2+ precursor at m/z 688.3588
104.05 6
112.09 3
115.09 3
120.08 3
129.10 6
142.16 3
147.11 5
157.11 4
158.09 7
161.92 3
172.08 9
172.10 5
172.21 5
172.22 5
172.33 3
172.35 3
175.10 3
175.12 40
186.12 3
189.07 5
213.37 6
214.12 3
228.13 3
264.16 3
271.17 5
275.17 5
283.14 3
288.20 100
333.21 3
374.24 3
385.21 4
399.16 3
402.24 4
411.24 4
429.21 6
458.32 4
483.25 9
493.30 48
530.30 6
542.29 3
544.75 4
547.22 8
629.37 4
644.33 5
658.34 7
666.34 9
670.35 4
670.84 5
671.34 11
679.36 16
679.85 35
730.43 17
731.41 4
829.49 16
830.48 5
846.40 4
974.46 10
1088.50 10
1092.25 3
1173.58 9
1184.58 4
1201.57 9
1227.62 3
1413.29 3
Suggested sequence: MGSDRVTVQNLR
P(correct): 99%
Runners-up: none found
Molecular formula: C55H98N20O19S | Error: -0.5 ppm | Matched intensity: 68% | Bond coverage: 9 of 11 | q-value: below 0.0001
Ions assigned: 175.12 = y1; 288.20 = y2; 402.24 = y3; 530.30 = y4; 629.37 = y5; 730.43 = y6; 829.49 = y7; 493.30 = y8++; 189.07 = b2; 547.22 = b5; 846.40 = b8; 974.46 = b9; 1088.50 = b10; 544.75 = b10++; 1201.57 = b11; 157.11 = y1-H2O; 158.09 = y1-NH3; 271.17 = y2-NH3; 385.21 = y3-NH3; 542.29 = y9-NH3++; 1227.62 = y11-NH3; 1184.58 = b11-NH3; 679.36 = precursor-H2O++; 679.85 = precursor-NH3++; 228.13 = internal VQ; 104.05 = imm(M); 112.09 = imm(R-NH3)

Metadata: The sample under study is from Maribacter sp. MAR_2009_72. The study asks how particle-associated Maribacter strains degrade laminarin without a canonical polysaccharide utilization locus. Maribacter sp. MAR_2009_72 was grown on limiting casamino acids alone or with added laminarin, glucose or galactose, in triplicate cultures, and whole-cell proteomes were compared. Recorded for this sample: strain: MAR_2009_72 (DSM 29384); material: cells; medium: HaHa_100V with 0.3 g/L casamino acids; treatment: galactose; dose: 2 g/L; time: harvest at OD600 0.25. Proteins were digested with trypsin. Fragmentation was carried out by HCD, with Q Exactive HF as the instrument.